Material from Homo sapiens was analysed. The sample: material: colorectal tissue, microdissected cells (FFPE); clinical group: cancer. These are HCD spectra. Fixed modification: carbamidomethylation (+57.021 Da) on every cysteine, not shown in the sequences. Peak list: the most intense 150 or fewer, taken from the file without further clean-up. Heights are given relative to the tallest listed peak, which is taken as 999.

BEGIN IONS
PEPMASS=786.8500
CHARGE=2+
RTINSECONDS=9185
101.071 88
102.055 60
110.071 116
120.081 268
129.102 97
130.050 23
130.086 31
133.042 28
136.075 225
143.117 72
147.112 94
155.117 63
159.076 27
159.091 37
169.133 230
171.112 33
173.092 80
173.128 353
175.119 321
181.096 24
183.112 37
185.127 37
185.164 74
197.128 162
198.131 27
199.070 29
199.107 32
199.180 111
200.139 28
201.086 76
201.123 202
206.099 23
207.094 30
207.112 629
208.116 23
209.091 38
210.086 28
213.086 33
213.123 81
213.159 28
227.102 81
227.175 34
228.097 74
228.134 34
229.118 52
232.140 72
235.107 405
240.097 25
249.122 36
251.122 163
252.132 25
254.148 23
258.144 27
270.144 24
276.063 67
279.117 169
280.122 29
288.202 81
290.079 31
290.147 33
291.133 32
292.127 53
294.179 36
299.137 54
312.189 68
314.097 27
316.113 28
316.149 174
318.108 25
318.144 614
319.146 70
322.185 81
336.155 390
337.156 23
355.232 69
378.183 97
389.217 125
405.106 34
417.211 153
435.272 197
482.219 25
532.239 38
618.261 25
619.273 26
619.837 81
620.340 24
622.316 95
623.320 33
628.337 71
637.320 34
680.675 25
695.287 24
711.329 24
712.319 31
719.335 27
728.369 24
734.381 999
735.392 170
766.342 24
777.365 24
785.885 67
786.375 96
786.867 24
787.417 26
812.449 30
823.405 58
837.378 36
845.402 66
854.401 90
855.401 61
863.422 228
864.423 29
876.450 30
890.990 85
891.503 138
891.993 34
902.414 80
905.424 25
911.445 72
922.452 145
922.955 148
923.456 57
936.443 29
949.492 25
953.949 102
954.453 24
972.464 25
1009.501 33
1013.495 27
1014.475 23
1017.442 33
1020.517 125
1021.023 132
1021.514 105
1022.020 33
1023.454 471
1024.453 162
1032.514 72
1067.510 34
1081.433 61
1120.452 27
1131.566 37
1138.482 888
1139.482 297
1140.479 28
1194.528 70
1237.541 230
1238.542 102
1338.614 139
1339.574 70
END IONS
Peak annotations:
Imm-E: 102.055
Imm-F: 120.081
Imm-C(cam): 133.042
internal-TV-CO: 173.128
y1: 175.119
internal-TV-H2O: 183.112
internal-EP-CO: 199.107
internal-TV: 201.123
a2: 207.112
a2 iso1: 208.116
internal-EP-H2O: 209.091
internal-EP: 227.102
internal-DL: 229.118
b2: 235.107
internal-FT: 249.122
internal-DC: 276.063
internal-CE: 290.079
internal-TVD: 316.149
b3-H2O: 318.144
b3-H2O iso1: 319.146
y2: 322.185
b3: 336.155
b3 iso1: 337.156
internal-DCE: 405.106
b4-H2O: 417.211
y3: 435.272
b5-H2O: 532.239
y10++: 619.273
y6: 734.381
y7: 863.422
y7 iso1: 864.423
y8: 1023.454
y8 iso1: 1024.453
y9: 1138.482
y9 iso1: 1139.482
y9 iso2: 1140.479
y10: 1237.541
y10 iso1: 1238.542
Best hit: SFTVDCEPSDLFR (0.99)
Modifications: only the fixed ones
Formula: C68H101N17O24S
Bonds covered: 9 of 12
Protein match: Phosphatidate cytidylyltransferase 2 (CDS2, O95674)
Location: 299-311
Taxon: Homo sapiens
Stretches of unproven order: S1-F2, P8-D10